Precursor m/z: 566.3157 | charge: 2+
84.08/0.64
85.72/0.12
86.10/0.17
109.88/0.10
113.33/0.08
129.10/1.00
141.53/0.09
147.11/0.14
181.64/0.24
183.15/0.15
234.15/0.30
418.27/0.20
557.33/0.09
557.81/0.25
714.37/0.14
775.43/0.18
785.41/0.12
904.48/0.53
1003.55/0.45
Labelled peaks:
y1+: 147.11
y2+: 234.15
y4+: 418.27
y7+: 775.43
y8+: 904.48
y9+: 1003.55
b6+: 714.37
b7+: 785.41
y1-H2O+: 129.10
precursor-NH3++: 557.81
immonium K-NH3: 84.08
immonium L/I: 86.10
Putative peptide: KVELEDALSK
Conf.: confident, 99%
Modified residues: none
Precursor mass error: -1.3 ppm
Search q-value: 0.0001

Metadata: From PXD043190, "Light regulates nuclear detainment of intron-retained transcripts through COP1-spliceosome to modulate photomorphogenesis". Organism of origin: Arabidopsis thaliana. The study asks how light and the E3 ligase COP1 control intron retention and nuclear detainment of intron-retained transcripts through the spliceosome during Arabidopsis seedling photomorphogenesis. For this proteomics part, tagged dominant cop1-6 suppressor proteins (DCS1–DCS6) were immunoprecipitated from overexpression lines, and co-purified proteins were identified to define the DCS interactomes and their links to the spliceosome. Recorded for this sample: genotype: DCS1 overexpression (YFP tag); treatment: immunoprecipitation bait DCS1 (YFP tag). Digestion protease: trypsin. Instrument: Orbitrap Fusion, HCD.